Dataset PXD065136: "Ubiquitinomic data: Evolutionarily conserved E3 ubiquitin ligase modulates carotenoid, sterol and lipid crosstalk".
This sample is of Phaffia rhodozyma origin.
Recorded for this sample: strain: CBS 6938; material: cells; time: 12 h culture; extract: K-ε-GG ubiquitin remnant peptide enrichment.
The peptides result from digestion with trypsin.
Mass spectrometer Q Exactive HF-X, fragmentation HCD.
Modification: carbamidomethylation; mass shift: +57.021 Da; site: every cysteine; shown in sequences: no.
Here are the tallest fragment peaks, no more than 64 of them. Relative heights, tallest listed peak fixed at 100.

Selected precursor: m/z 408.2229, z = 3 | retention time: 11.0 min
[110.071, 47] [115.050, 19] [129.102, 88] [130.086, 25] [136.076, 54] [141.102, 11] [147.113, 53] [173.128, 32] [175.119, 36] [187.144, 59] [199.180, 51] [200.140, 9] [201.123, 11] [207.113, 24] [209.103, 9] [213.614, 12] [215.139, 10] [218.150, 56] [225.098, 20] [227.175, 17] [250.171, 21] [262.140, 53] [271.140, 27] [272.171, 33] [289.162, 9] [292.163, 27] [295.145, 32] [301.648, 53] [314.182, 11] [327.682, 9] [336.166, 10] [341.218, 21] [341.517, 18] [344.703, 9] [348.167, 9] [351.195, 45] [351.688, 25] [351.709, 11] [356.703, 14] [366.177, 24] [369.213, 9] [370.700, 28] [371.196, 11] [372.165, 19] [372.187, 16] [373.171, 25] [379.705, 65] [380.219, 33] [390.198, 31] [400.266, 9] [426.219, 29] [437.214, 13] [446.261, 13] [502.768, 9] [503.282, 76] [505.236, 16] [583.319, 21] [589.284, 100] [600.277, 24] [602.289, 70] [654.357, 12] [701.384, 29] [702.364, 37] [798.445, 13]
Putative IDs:
* TVHSPSDVKPR | confident, 99%
Mods: none
Formula: C52H87N17O17
Calculated monoisotopic mass: 1221.6466 Da
Share of listed intensity explained: 13%
Bond coverage: 6 of 10
Protein match: Kinase-like protein (A0A0F7SPP0)
Residues: 432-442
Taxon: Phaffia rhodozyma
Observed mass: 1221.647 Da
Order taken from the database: T1-V2, H3-S4, P5-D7
Peak assignments: 110.071 = imm(H) | 173.128 = a_2 | 175.119 = y_1 | 201.123 = b_2 | 250.171 = y_4²⁺ | 272.171 = y_2 | 341.517 = y_9³⁺ | 400.266 = y_3 | 502.768 = y_9-H2O²⁺ | 798.445 = y_7